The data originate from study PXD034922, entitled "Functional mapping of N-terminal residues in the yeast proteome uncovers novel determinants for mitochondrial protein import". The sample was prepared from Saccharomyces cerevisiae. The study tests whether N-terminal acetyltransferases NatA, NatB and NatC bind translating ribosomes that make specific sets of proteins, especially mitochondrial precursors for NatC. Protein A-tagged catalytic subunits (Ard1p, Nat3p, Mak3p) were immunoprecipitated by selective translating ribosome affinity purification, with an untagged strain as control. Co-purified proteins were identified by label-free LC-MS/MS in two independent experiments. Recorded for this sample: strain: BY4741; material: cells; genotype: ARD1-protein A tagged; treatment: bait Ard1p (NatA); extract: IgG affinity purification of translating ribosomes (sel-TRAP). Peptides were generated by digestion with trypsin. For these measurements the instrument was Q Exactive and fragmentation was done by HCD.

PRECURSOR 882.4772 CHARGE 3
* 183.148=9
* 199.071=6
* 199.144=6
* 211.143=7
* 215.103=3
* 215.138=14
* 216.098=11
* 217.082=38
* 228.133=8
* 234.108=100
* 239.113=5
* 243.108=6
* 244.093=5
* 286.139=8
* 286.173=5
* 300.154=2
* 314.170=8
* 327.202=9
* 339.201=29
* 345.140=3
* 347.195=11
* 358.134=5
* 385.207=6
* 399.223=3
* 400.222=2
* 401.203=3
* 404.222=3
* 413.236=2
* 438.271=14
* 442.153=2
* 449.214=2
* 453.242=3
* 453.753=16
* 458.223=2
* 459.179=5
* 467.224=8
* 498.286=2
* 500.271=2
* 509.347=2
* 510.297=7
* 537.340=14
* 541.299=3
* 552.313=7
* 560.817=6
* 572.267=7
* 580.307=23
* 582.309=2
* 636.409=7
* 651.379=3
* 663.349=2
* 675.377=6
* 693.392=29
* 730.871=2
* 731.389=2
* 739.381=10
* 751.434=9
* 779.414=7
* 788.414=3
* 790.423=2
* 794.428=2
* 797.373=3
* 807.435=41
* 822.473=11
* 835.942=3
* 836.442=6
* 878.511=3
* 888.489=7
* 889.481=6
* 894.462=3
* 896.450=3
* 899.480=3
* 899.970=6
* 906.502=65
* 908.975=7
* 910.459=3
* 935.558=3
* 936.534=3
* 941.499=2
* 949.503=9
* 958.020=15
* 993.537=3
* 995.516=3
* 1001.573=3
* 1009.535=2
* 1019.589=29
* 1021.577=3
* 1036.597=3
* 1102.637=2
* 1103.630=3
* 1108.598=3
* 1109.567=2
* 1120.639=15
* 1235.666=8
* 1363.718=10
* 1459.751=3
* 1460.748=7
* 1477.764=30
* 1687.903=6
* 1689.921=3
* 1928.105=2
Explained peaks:
y2 +TN: 234.108
y3 +I: 347.195
y7: 731.389
b2 +HT: 239.113
b4 +LD: 467.224
b5 +I: 580.307
b6 +I: 693.392
b7 +N: 807.435
b7^2+: 404.222
b8 +V: 906.502
b8^2+: 453.753
b9 +L: 1019.589
b9^2+: 510.297
b10 +T: 1120.639
b10^2+: 560.817
b11 +D: 1235.666
b12 +Q: 1363.718
b13 +N: 1477.764
b13^2+: 739.381
b15 +PI: 1687.903
b17^2+ +QV: 958.020
y2-18: 216.098
y2-17: 217.082
y4-18: 400.222
y4-17: 401.203
y9-17: 941.499
b4-18: 449.214
b6-18: 675.377
b8-18: 888.489
b8-17: 889.481
b9-18: 1001.573
b10-18: 1102.637
b10-17^2+: 552.313
b13-18: 1459.751
b13-17: 1460.748
b13-17^2+: 730.871
b15-17^2+: 835.942
b16-18^2+: 899.480
b16-17^2+: 899.970
b17-17^2+: 949.503
a8: 878.511
int(PI-28): 183.148
int(VV): 199.144
int(PI): 211.143
int(VD): 215.103
int(TL): 215.138
int(IN): 228.133
int(QN): 243.108
int(DQ): 244.093
int(VDA): 286.139
int(AIT): 286.173
int(DAI): 300.154
int(VVD): 314.170
int(INV): 327.202
int(PIQ): 339.201
int(TDQ): 345.140
int(DQN): 358.134
int(VVDA): 385.207
int(VDAI): 399.223
int(VVVD): 413.236
int(PIQV): 438.271
int(QNPI): 453.242
int(LTDQ): 458.223
int(PIQVV): 537.340
int(PIQVVV): 636.409
b15-17^2+ 13C: 836.442
b10-18 13C: 1103.630
Peptide call: HTLDIINVLTDQNPIQVVVDAITN (confidence 99%)
PTMs: none; Precursor mass error: +1.0 ppm; Share of listed intensity explained: 86%; Cleavages seen: 15 of 23; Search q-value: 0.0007; Protein: Small ribosomal subunit protein uS7 (RPS5, P26783); Protein positions: 116-139; Organism: Saccharomyces cerevisiae; Observed mass: 2644.410 Da; Specificity: one end was not made by the enzyme